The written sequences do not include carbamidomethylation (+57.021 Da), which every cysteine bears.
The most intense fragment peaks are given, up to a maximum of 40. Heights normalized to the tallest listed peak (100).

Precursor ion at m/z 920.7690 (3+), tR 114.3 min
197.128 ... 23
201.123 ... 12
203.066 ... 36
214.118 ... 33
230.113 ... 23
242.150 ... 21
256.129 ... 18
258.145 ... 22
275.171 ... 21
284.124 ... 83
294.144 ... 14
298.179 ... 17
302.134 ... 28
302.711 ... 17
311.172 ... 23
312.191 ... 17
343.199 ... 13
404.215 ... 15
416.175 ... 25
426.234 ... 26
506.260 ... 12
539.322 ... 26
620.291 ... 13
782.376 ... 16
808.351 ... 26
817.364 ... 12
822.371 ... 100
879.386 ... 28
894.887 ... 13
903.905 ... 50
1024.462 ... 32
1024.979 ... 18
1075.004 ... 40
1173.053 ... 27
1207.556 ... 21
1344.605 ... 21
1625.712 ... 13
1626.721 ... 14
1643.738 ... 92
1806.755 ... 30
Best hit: DSVNPVTGAIYPSDHGSALAGMSEEQK - secure
Share of listed intensity explained: 84% | Backbone bonds with an ion: 14 of 26 | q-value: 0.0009 | Protein match: Chaperone ric-8 (ric-8, Q9GSX9) | Stretches of unproven order: D1-S2, P5-V6, G8-I10, P12-D14, G16-L19, G21-M22, S23-E24, Q26-K27
Fragment assignments: 197.128 internal PV, 201.123 internal VT, 203.066 b2, 214.118 internal VN, 230.113 internal TGA, 242.150 internal GAI, 258.145 y2-NH3, 275.171 y2, 284.124 b3-H2O, 302.134 b3, 311.172 internal VNP, 343.199 internal TGAI, 404.215 y3, 416.175 b4, 426.234 internal PVTGA, 539.322 internal PVTGAI, 620.291 y5, 808.351 y7, 822.371 y16^2+, 879.386 y8, 894.887 y17-H2O^2+, 903.905 y17^2+, 1024.462 y20^2+, 1075.004 y21^2+, 1173.053 y23^2+, 1207.556 y12, 1344.605 y13, 1625.712 y16-H2O, 1626.721 y16-NH3, 1643.738 y16

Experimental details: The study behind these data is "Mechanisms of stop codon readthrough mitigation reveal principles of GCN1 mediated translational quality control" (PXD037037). The study covers Caenorhabditis elegans and Homo sapiens. Enzymatic digestion was performed using trypsin. Fragment spectra were generated by HCD and measured on Q Exactive HF.